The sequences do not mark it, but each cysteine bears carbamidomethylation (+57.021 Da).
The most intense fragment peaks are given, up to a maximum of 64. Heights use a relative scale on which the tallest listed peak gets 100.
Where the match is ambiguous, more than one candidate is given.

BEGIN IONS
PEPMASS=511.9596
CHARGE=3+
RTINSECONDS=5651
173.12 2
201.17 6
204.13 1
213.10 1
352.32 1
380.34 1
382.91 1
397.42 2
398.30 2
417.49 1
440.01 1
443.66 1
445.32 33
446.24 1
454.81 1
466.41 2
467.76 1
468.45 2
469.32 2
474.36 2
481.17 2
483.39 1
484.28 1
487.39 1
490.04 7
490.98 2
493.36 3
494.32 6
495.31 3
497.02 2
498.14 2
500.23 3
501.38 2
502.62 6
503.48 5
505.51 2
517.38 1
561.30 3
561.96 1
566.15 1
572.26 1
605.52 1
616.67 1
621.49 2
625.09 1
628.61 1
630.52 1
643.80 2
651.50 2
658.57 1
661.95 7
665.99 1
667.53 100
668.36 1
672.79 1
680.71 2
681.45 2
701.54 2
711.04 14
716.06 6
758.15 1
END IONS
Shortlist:
- ISPDAHVIALAIEGK (confidence 0.99)
Formula: C69H116N18O21
Monoisotopic mass: 1532.8562 Da
Intensity explained: 57%
Bonds covered: 3 of 14
Measured neutral mass: 1532.857 Da
Ions assigned: 667.53 (y13^2), 445.32 (y13^3), 711.04 (y14^2), 201.17 (b2), 701.54 (y7)

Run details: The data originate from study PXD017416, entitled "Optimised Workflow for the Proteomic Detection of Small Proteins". This sample is of Bacillus subtilis subsp. subtilis str. 168 origin. Recorded for this sample: strain: 168 trp+; material: cells; extract: Lys-C digest; method: LTQ Orbitrap Elite, CID. Fragmentation method: CID. MS2 resolution: low (0.5 m/z tolerance).